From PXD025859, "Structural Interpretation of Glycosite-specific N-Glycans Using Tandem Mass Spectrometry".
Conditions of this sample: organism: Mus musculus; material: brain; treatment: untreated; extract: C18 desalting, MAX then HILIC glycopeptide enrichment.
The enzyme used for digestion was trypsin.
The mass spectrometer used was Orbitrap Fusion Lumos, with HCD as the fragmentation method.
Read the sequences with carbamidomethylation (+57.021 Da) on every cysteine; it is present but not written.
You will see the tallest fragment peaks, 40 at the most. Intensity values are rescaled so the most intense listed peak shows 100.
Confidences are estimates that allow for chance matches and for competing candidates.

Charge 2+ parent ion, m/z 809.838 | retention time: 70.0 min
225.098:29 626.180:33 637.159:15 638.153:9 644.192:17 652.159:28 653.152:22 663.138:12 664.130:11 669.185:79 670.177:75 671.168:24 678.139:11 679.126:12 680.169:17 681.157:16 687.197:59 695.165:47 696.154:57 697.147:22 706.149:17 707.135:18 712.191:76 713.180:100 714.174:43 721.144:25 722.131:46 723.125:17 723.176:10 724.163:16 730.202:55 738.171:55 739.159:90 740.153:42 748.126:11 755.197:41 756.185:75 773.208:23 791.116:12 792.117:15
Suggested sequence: SHWDDGTNDSDLEK
Est. probability: 60%
Also possible: another sequence or form - 40%
Observed mass: 1617.661 Da
Peaks accounted for: 225.098: b2